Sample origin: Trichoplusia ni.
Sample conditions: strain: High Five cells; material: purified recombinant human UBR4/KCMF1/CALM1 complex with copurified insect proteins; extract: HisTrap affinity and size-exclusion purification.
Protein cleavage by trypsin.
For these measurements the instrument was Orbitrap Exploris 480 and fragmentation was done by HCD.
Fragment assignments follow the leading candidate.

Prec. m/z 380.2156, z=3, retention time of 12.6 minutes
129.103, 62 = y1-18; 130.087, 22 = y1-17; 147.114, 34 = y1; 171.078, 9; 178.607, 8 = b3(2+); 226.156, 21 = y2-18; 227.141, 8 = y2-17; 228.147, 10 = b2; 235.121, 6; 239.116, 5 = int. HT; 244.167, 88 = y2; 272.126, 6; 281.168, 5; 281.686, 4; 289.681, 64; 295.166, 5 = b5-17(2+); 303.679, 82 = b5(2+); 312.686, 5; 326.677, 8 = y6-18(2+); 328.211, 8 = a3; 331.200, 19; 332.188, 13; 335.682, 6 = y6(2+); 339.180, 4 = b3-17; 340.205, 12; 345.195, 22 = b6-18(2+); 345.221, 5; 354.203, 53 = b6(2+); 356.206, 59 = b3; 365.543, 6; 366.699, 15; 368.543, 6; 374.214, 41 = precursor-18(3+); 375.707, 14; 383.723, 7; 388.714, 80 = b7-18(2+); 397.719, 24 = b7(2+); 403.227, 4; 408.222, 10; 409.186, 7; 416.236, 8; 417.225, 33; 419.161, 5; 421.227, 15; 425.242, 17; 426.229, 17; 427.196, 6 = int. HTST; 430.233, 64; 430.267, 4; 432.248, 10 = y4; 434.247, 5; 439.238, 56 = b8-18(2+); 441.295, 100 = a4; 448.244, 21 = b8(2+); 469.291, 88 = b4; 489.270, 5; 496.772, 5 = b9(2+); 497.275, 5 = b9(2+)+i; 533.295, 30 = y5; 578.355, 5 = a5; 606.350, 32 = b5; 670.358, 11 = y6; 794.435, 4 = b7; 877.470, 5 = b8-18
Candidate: RAQIHTSTPK
How sure: almost certain, 99%
Modifications: none
Elemental formula: C48H83N17O15
Monoisotopic mass: 1137.6255 Da
Share of listed intensity explained: 72%
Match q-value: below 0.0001
Protein match: RE1-silencing transcription factor-like isoform X4 (LOC113493546, A0A7E5VGK3)
Position in protein: 675-684
Precursor neutral mass: 1137.625 Da
Residues whose order the peaks leave open: R1-A2